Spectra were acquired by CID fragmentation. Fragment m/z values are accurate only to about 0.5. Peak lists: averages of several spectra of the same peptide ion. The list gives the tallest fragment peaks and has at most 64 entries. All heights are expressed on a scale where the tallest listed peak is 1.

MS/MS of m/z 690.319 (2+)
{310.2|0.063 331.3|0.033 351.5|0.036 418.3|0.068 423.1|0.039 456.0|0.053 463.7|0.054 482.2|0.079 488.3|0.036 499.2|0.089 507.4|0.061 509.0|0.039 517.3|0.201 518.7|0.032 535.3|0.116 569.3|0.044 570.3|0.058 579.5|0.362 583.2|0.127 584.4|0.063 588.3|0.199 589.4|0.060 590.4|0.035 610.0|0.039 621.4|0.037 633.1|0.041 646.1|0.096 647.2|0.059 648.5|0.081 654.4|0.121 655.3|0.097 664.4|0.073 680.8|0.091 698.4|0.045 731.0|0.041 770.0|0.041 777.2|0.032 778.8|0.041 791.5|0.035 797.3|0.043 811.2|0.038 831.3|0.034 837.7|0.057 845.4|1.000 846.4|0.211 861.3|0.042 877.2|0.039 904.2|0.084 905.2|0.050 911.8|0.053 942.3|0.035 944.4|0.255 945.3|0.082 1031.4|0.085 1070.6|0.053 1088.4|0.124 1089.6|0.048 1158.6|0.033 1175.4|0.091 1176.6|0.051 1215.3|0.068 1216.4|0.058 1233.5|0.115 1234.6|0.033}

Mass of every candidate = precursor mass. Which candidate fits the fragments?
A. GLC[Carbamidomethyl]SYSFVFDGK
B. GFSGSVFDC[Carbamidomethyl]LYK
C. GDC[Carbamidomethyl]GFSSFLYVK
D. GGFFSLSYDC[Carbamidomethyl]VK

B

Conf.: 99%
Fragment assignments: 310.2: y2; 517.3: b6-H2O; 535.3: b6; 579.5: y10-H2O^2; 583.2: y4; 588.3: y10^2; 698.4: y5; 797.3: b8; 845.4: y6; 846.4: y6 13C; 944.4: y7; 945.3: y7 13C; 1031.4: y8; 1088.4: y9; 1089.6: y9 13C; 1175.4: y10; 1176.6: y10 13C; 1233.5: b11; 1234.6: b11 13C